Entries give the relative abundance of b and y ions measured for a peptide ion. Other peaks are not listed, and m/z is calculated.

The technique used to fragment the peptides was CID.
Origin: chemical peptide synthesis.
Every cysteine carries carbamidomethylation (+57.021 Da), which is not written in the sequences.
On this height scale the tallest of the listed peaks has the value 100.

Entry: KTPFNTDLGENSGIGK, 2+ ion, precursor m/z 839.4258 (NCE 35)
317.218 (1%) y3
374.240 (3%) y4
461.272 (4%) y5
575.315 (18%) y6
676.328 (4%) y13++
681.320 (3%) b13++
689.362 (3%) b6
704.357 (4%) y7
724.854 (100%) y14++
737.862 (2%) b14++
761.379 (22%) y8
766.373 (17%) b15++
775.378 (55%) y15++
804.389 (19%) b7
874.463 (36%) y9
917.473 (5%) b8
974.494 (1%) b9
989.490 (13%) y10
1090.537 (14%) y11
1103.537 (6%) b10
1204.580 (19%) y12
1217.580 (3%) b11
1304.612 (3%) b12
1351.649 (3%) y13
1361.633 (3%) b13
1448.702 (36%) y14
1474.717 (11%) b14
1531.739 (3%) b15
1549.749 (5%) y15

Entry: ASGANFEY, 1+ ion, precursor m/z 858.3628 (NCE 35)
311.124 (2%) y2
401.178 (14%) b5
458.192 (6%) y3
548.246 (45%) b6
572.235 (11%) y4
643.272 (5%) y5
677.289 (100%) b7
700.294 (14%) y6
787.326 (3%) y7

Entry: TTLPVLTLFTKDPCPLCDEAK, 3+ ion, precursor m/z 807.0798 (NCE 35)
416.697 (2%) y7++
545.239 (11%) y9++
602.752 (2%) y10++
622.250 (1%) y5
625.392 (2%) b6
665.884 (4%) b12++
666.800 (3%) y11++
714.411 (4%) b13++
717.324 (6%) y12++
790.858 (6%) y13++
794.426 (3%) b14++
832.387 (9%) y7
847.400 (5%) y14++
897.924 (10%) y15++
899.495 (3%) b16++
954.466 (6%) y16++
1004.000 (3%) y17++
1052.526 (100%) y18++
1089.470 (5%) y9
1101.545 (2%) b19++
1109.068 (27%) y19++
1204.497 (1%) y10
1330.762 (3%) b12

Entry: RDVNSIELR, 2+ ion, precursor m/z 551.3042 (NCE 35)
175.119 (13%) y1
272.135 (9%) b2
286.643 (2%) b5++
288.203 (86%) y2
343.185 (1%) b6++
371.204 (2%) b3
417.246 (2%) y3
473.254 (1%) y8++
485.247 (5%) b4
530.330 (5%) y4
572.279 (4%) b5
617.362 (4%) y5
685.363 (10%) b6
731.405 (4%) y6
814.405 (100%) b7
830.473 (13%) y7
927.489 (15%) b8
945.500 (10%) y8